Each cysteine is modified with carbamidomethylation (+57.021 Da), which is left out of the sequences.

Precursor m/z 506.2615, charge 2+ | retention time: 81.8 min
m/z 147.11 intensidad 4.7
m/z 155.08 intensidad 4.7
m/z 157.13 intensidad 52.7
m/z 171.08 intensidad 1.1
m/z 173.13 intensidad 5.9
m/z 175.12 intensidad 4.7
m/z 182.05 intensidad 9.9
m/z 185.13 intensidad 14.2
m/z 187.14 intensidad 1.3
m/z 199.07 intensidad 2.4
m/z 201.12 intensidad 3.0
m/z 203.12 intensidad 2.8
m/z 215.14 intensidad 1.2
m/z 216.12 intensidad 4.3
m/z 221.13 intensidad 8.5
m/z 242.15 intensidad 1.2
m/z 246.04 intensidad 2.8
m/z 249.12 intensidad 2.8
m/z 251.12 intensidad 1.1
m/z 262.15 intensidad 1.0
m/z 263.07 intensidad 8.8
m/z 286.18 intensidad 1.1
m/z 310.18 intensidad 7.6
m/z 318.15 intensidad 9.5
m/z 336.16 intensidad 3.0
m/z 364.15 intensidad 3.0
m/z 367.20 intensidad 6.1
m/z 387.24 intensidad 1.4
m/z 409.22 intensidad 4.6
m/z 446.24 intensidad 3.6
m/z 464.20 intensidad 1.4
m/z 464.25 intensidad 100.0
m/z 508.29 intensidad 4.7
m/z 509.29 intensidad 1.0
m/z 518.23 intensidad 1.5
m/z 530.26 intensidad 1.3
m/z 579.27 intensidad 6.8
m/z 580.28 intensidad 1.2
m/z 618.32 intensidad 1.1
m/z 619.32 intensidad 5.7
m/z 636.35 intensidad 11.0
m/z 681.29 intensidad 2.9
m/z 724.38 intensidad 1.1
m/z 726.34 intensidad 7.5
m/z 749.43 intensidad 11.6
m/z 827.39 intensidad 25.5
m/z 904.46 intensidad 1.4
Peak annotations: 147.11 [y1], 310.18 [y2], 367.20 [y3], 464.25 [y4], 579.27 [y5], 726.34 [y6], 827.39 [y7], 185.13 [b2], 286.18 [b3], 446.24 [y4-H2O], 530.26 [b5-H2O], 157.13 [a2], 155.08 [PG internal], 187.14 [IT-CO internal], 215.14 [IT internal], 221.13 [TF-CO internal], 249.12 [TF internal], 318.15 [PGY internal], 364.15 [TFD internal]
Likeliest peptide: AITFDPGYK
Assignment confidence: very high, 99%
Other contenders: -
Precursor error: +1.1 ppm
Cleavages seen: 7 of 8
Protein: Organic solvent ABC transporter substrate-binding protein (B9G79_00645, A0A1Z3N3Y3)
Precursor neutral mass: 1010.508 Da

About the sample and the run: Recorded for this sample: organism: Bdellovibrio bacteriovorus; material: cells; extract: whole cell extract; method: Q Exactive, HCD, 120 min gradient. The protein sample was treated with trypsin for digestion. Fragmentation by HCD.